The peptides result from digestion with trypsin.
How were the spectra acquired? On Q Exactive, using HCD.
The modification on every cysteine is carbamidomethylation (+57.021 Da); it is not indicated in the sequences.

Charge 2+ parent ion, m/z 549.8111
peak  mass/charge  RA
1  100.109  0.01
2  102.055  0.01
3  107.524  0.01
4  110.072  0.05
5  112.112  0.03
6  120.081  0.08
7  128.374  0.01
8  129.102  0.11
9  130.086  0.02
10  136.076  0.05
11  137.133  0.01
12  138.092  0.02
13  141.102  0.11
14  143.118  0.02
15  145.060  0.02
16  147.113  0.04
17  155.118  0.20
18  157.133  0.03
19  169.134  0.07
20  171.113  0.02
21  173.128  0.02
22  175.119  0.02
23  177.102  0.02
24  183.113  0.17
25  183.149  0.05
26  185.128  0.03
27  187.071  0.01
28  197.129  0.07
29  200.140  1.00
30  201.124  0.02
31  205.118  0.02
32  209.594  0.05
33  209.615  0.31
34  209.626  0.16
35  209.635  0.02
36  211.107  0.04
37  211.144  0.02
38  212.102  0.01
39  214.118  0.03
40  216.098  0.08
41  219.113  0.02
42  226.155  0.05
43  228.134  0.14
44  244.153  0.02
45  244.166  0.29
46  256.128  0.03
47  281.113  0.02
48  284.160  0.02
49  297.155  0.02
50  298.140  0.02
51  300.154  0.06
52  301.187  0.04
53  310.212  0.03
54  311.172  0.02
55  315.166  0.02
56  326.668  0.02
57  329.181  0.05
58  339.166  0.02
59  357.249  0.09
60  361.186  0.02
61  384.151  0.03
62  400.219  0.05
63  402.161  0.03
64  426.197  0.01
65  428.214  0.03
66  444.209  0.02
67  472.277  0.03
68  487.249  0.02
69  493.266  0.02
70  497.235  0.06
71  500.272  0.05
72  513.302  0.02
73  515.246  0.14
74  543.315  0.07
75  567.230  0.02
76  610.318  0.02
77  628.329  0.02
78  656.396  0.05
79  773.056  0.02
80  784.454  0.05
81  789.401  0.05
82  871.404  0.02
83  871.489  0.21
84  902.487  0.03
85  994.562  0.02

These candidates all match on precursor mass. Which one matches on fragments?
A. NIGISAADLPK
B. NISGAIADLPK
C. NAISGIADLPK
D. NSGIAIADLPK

B, which is NISGAIADLPK.

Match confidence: 99%
Annotated peaks: 129.102 is y1-H2O+; 130.086 is y1-NH3+; 145.060 is SG internal; 147.113 is y1+; 157.133 is AI-CO internal; 173.128 is IS-CO internal; 183.113 is IS-H2O internal; 183.149 is LP-CO internal; 185.128 is AI internal; 187.071 is AD internal; 200.140 is a2+; 201.124 is IS internal; 211.107 is b2-NH3+; 211.144 is LP internal; 216.098 is SGA internal; 226.155 is y2-H2O+; 228.134 is b2+; 244.166 is y2+; 297.155 is b3-H2O+; 298.140 is b3-NH3+; 300.154 is IAD internal; 315.166 is b3+; 329.181 is ISGA internal; 357.249 is y3+; 426.197 is b5-NH3+; 472.277 is y4+; 543.315 is y5+; 610.318 is b7-NH3+; 656.396 is y6+; 784.454 is y8+; 871.489 is y9+